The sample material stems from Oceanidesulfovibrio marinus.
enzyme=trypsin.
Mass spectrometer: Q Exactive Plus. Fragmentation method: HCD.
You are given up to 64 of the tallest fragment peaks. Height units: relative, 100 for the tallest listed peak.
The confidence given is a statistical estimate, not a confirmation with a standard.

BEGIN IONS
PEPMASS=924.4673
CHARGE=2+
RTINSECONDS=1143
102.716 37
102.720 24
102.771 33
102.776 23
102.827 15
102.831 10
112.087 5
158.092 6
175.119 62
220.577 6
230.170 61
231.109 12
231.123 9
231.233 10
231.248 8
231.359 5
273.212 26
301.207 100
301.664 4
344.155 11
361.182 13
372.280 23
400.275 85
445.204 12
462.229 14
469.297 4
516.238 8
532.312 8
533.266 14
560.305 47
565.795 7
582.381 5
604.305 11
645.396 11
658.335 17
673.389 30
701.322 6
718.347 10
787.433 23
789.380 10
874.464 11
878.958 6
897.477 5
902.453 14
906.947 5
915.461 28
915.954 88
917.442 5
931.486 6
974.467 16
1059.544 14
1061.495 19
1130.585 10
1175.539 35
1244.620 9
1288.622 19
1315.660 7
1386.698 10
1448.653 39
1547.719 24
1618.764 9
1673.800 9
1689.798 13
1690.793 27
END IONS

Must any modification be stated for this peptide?
Yes, a TMT 6/10/11-plex tag on the N-terminus and carbamidomethylation on C3.

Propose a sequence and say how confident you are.
#1 (+229.16)-AVC(+57.02)INSGQANAATGER | secure

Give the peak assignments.
- immonium R-NH3, 112.087
- y1-NH3, 158.092
- y1, 175.119
- tag ion, 230.170
- a1, 273.212
- b1, 301.207
- y3-NH3, 344.155
- y3, 361.182
- a2, 372.280
- b2, 400.275
- y4-NH3, 445.204
- y4, 462.229
- y5-NH3, 516.238
- a3, 532.312
- y5, 533.266
- b3, 560.305
- y6, 604.305
- a4, 645.396
- b4, 673.389
- y7-NH3, 701.322
- y7, 718.347
- b5, 787.433
- y8, 789.380
- b6, 874.464
- p-H2O++, 915.461
- p-NH3++, 915.954
- y9, 917.442
- b7, 931.486
- y10, 974.467
- b8, 1059.544
- y11, 1061.495
- b9, 1130.585
- y12, 1175.539
- b10, 1244.620
- y13, 1288.622
- b11, 1315.660
- b12, 1386.698
- y14, 1448.653
- y15, 1547.719
- b15, 1673.800

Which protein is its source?
Arginine biosynthesis bifunctional protein ArgJ (argJ, A0ABX6NF04), residues 65 to 80.